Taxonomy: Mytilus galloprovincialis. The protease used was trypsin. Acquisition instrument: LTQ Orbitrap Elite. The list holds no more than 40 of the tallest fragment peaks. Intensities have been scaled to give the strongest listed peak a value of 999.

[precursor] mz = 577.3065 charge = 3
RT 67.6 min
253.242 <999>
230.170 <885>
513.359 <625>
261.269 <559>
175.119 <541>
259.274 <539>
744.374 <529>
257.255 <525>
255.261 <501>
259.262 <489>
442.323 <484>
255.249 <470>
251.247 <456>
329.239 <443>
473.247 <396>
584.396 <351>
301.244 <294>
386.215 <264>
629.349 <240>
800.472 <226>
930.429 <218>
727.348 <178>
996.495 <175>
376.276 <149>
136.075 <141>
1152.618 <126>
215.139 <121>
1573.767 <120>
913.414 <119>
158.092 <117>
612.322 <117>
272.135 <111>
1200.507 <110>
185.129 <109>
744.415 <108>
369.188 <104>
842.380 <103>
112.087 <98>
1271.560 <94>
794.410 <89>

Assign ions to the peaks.
m/z 175.119: y1 +R
m/z 386.215: y3 +PN
m/z 473.247: y4 +S
m/z 629.349: y5 +R
m/z 744.374: y6 +D
m/z 329.239: b1 +[TMT6plex]-V
m/z 442.323: b2 +L
m/z 513.359: b3 +A
m/z 584.396: b4 +A
m/z 800.472: b6 +TD
m/z 158.092: y1-NH3
m/z 272.135: y2-NH3
m/z 369.188: y3-NH3
m/z 612.322: y5-NH3
m/z 727.348: y6-NH3
m/z 842.380: y7-NH3
m/z 913.414: y8-NH3
m/z 1271.560: y12-NH3
m/z 301.244: a1
m/z 185.129: LA internal
m/z 112.087: Imm-R-NH3
m/z 230.170: whole tag

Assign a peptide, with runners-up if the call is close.
1. [TMT6plex]-VLAATDADDRSPNR: very high

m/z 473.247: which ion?
m/z 473.247 = y4; the last 4 residues (SPNR), charge 1+.

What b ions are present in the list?
b1, b2, b3, b4 and b6.

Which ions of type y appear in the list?
y1, y3, y4, y5 and y6.

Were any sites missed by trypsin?
The number of missed sites is 1: after R10.